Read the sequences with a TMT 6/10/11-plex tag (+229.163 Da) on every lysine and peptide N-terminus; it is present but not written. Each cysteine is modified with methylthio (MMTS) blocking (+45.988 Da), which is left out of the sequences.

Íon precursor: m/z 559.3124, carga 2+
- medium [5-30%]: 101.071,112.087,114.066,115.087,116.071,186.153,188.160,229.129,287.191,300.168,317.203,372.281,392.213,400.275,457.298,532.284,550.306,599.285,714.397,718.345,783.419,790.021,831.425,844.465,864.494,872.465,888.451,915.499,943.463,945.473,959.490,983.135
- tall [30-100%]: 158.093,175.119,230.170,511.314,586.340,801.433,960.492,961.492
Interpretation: GLGEQSAAR 99%
Modifications: only the fixed ones
Calculated mass: 1116.6090 Da
Mass error: +1.1 ppm
Explained intensity: 59%
Bonds covered: 8 of 8
Protein: Sorbin and SH3 domain containing 2 (SORBS2, A0A5F9DU28)
Assigned peaks: 175.12 (y1); 532.28 (y5); 718.35 (y7); 831.43 (y8); 287.19 (b1); 400.28 (b2); 457.30 (b3); 586.34 (b4); 714.40 (b5); 801.43 (b6); 872.47 (b7); 158.09 (y1-NH3); 229.13 (y2-NH3); 300.17 (y3-NH3); 783.42 (b6-H2O); 372.28 (a2); 550.31 (precursor-H2O 2+); 101.07 (imm(Q)); 112.09 (imm(R-NH3)); 230.17 (tag ion)

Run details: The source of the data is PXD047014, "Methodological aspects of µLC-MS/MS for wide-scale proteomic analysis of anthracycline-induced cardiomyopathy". The sample analysed here came from Oryctolagus cuniculus. Conditions of this sample: strain: New Zealand White; material: left ventricular myocardium; tmt channels: daunorubicin-treated and saline control, 3 animals each. Proteolysis: trypsin. Fragmentation by HCD; spectra measured on Q Exactive.